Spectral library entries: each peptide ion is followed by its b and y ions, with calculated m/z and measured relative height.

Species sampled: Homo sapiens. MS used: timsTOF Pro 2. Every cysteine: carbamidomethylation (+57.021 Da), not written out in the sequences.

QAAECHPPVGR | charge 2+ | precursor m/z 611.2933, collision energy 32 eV
- 428.262 | 100.0% <y4>
- 525.314 | 74.4% <y5>
- 560.213 | 40.9% <b5>
- 662.373 | 65.0% <y6>
- 697.272 | 53.7% <b6>
- 822.404 | 35.5% <y7>
- 951.447 | 43.4% <y8>
- 1093.521 | 11.3% <y10>

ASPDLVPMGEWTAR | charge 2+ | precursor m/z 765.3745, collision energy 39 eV
- 371.156 | 36.2% <b4>
- 484.240 | 16.0% <b5>
- 533.283 | 25.1% <y4>
- 583.309 | 9.9% <b6>
- 719.347 | 21.7% <y6>
- 850.388 | 19.7% <y7>
- 947.440 | 100.0% <y8>
- 1046.509 | 28.1% <y9>
- 1159.593 | 12.6% <y10>
- 1274.620 | 23.6% <y11>

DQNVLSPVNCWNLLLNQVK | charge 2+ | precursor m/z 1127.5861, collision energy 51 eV
- 358.136 | 100.0% <b3>
- 457.204 | 36.3% <b4>
- 488.283 | 38.5% <y4>
- 570.288 | 45.7% <b5>
- 601.367 | 59.4% <y5>
- 657.320 | 48.3% <b6>
- 714.451 | 29.1% <y6>
- 827.535 | 38.0% <y7>
- 941.578 | 29.1% <y8>
- 967.484 | 12.4% <b9>
- 1127.515 | 22.2% <b10>
- 1127.657 | 42.7% <y9>
- 1500.799 | 18.8% <y12>

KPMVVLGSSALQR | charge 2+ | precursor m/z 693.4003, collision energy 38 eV
- 226.155 | 41.9% <b2>
- 303.178 | 26.6% <y2>
- 357.195 | 21.7% <b3>
- 456.264 | 37.2% <b4>
- 487.299 | 25.8% <y4>
- 555.332 | 19.4% <b5>
- 574.331 | 24.0% <y5>
- 661.363 | 30.0% <y6>
- 668.416 | 63.6% <b6>
- 718.384 | 100.0% <y7>
- 831.468 | 57.6% <y8>
- 930.537 | 66.4% <y9>
- 970.539 | 18.3% <b10>
- 1029.605 | 24.0% <y10>
- 1083.623 | 24.0% <b11>
- 1160.646 | 27.1% <y11>
- 1211.682 | 18.6% <b12>
- 1257.698 | 22.2% <y12>

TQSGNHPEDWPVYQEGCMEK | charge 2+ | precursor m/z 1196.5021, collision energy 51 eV
- 407.196 | 90.3% <y3>
- 567.227 | 75.7% <y4>
- 624.248 | 79.6% <y5>
- 625.269 | 76.7% <b6>
- 753.291 | 100.0% <y6>
- 851.364 | 63.1% <b8>
- 966.391 | 23.3% <b9>
- 1044.412 | 21.4% <y8>
- 1152.470 | 70.8% <b10>
- 1240.534 | 46.6% <y10>
- 1511.655 | 61.2% <b13>

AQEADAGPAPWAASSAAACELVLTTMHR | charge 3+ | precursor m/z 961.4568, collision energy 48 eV
- 329.146 | 61.5% <b3>
- 400.183 | 29.9% <b4>
- 443.218 | 32.0% <y3>
- 515.210 | 16.9% <b5>
- 544.266 | 28.8% <y4>
- 550.300 | 35.6% <y9 2+>
- 586.247 | 28.4% <b6>
- 643.268 | 29.9% <b7>
- 645.314 | 47.5% <y5>
- 701.352 | 27.7% <y12 2+>
- 758.398 | 100.0% <y6>
- 811.358 | 17.6% <b9>
- 823.903 | 35.6% <y15 2+>
- 857.466 | 48.2% <y7>
- 970.550 | 33.8% <y8>
- 987.980 | 48.2% <y18 2+>
- 1036.506 | 49.6% <y19 2+>
- 1094.490 | 37.1% <b11>
- 1099.593 | 16.6% <y9>
- 1120.551 | 37.4% <y21 2+>
- 1165.527 | 26.6% <b12>
- 1184.580 | 34.5% <y23 2+>
- 1242.094 | 30.2% <y24 2+>
- 1259.624 | 37.4% <y10>
- 1277.613 | 32.7% <y25 2+>
- 1330.661 | 29.5% <y11>
- 1342.134 | 30.6% <y26 2+>
- 1401.698 | 29.1% <y12>

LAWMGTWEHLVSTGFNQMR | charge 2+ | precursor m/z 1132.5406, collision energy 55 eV
- 371.208 | 61.3% <b3>
- 434.218 | 78.9% <y3>
- 502.248 | 66.2% <b4>
- 548.261 | 60.5% <y4>
- 660.317 | 76.8% <b6>
- 853.398 | 21.1% <y7>
- 940.431 | 100.0% <y8>
- 1039.499 | 79.6% <y9>
- 1112.498 | 35.9% <b9>
- 1152.583 | 14.8% <y10>
- 1289.642 | 36.6% <y11>
- 1411.683 | 30.3% <b12>
- 1418.685 | 35.9% <y12>

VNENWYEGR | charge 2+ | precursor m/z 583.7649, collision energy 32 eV
- 214.119 | 31.9% <b2>
- 361.183 | 28.1% <y3>
- 524.246 | 100.0% <y4>
- 643.283 | 23.5% <b5>
- 710.326 | 16.5% <y5>
- 824.369 | 15.5% <y6>
- 953.411 | 34.8% <y7>
- 1067.454 | 43.9% <y8>

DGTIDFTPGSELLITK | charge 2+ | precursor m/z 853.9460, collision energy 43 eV
- 274.103 | 26.7% <b3>
- 387.187 | 45.8% <b4>
- 474.329 | 29.9% <y4>
- 502.214 | 23.5% <b5>
- 587.413 | 33.1% <y5>
- 649.283 | 19.5% <b6>
- 716.455 | 62.5% <y6>
- 750.330 | 24.7% <b7>
- 847.383 | 23.5% <b8>
- 860.509 | 27.5% <y8>
- 957.562 | 100.0% <y9>
- 1058.609 | 35.9% <y10>
- 1205.678 | 49.8% <y11>
- 1233.563 | 19.5% <b12>
- 1320.705 | 27.5% <y12>

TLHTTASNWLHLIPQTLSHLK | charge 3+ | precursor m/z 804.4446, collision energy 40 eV
- 260.197 | 10.5% <y2>
- 352.198 | 36.4% <b3>
- 356.685 | 14.2% <b7 2+>
- 397.256 | 29.1% <y3>
- 453.246 | 30.3% <b4>
- 462.269 | 13.3% <y8 2+>
- 484.288 | 18.6% <y4>
- 506.746 | 16.1% <b9 2+>
- 554.293 | 14.2% <b5>
- 563.288 | 7.0% <b10 2+>
- 575.353 | 6.9% <y10 2+>
- 597.372 | 10.4% <y5>
- 625.330 | 13.1% <b6>
- 631.817 | 28.0% <b11 2+>
- 643.883 | 24.1% <y11 2+>
- 688.359 | 47.6% <b12 2+>
- 698.420 | 24.9% <y6>
- 700.425 | 14.1% <y12 2+>
- 712.362 | 7.3% <b7>
- 744.902 | 20.1% <b13 2+>
- 793.428 | 9.8% <b14 2+>
- 826.405 | 24.9% <b8>
- 826.478 | 10.3% <y7>
- 850.486 | 8.1% <y14 2+>
- 857.457 | 8.5% <b15 2+>
- 894.002 | 9.2% <y15 2+>
- 907.981 | 16.7% <b16 2+>
- 923.531 | 100.0% <y8>
- 929.520 | 2.7% <y16 2+>
- 964.523 | 7.2% <b17 2+>
- 980.044 | 26.3% <y17 2+>
- 1008.039 | 9.4% <b18 2+>
- 1012.485 | 13.6% <b9>
- 1030.568 | 18.8% <y18 2+>
- 1036.615 | 32.3% <y9>
- 1099.097 | 15.5% <y19 2+>
- 1125.569 | 23.9% <b10>
- 1149.699 | 12.5% <y10>
- 1262.628 | 5.0% <b11>
- 1286.758 | 5.6% <y11>
- 1399.842 | 5.2% <y12>
- 1488.796 | 9.6% <b13>

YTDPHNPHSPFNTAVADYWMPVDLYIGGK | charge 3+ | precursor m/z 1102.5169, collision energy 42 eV
- 537.303 | 51.8% <y5>
- 650.387 | 53.0% <y6>
- 704.307 | 87.2% <b12 2+>
- 728.300 | 23.2% <b6>
- 754.831 | 54.2% <b13 2+>
- 765.414 | 97.0% <y7>
- 839.884 | 69.5% <b15 2+>
- 875.403 | 69.5% <b16 2+>
- 932.916 | 100.0% <b17 2+>
- 961.535 | 68.3% <y9>
- 1014.448 | 90.9% <b18 2+>
- 1092.576 | 34.8% <y10>
- 1107.487 | 45.7% <b19 2+>
- 1173.008 | 56.7% <b20 2+>
- 1289.625 | 56.7% <y23 2+>
- 1441.718 | 48.2% <y12>
- 1551.708 | 57.9% <b27 2+>